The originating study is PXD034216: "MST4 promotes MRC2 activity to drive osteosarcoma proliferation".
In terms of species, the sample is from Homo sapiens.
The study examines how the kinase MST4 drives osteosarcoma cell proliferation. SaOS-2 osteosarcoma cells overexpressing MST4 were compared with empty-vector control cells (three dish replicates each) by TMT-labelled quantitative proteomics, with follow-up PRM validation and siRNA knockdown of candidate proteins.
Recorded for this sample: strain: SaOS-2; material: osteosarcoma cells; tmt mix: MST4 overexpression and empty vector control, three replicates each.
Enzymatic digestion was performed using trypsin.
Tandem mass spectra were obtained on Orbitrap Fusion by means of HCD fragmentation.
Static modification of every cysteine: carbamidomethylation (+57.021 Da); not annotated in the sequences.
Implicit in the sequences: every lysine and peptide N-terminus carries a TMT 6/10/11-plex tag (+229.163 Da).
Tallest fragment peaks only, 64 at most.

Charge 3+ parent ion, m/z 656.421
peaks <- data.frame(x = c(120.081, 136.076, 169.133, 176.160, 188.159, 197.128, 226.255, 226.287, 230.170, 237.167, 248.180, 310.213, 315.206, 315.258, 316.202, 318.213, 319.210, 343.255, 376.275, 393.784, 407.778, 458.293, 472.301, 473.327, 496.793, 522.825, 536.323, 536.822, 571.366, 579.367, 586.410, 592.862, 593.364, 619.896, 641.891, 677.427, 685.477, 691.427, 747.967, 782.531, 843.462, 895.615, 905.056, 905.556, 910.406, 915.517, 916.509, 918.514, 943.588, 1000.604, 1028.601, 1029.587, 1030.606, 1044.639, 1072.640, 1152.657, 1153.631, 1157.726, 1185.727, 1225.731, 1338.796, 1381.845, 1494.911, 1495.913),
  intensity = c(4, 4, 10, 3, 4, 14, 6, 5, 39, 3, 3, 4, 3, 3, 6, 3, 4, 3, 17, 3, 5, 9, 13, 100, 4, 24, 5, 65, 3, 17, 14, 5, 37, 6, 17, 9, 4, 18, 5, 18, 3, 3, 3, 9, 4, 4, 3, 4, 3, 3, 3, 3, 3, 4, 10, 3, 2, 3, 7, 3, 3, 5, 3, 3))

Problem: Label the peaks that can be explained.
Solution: int(PV-CO) 169.133 | int(PV) 197.128 | intact tag 230.170 | y(2)++ 237.167 | int(LPV) 310.213 | a(1) 315.258 | b(1) 343.255 | y(1) 376.275 | b(3)++ 407.778 | b(4)++ 472.301 | y(2) 473.327 | b(5)++ 536.822 | y(3) 586.410 | b(6)++ 593.364 | b(7)++ 641.891 | y(4) 685.477 | b(8)++ 691.427 | b(9)++ 747.967 | y(5) 782.531 | y(6) 895.615 | b(4) 943.588 | a(5) 1044.639 | b(5) 1072.640 | a(6) 1157.726 | b(6) 1185.727 | b(8) 1381.845

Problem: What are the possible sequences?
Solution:
- LNKEELPVIPK (high)

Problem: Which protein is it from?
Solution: Coiled-coil domain-containing protein 86 (CCDC86, Q9H6F5), residues 227 to 237.

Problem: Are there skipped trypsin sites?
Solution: It contains 1, located after K3.

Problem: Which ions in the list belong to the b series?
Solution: b1, b3, b4, b5, b6, b7, b8 and b9.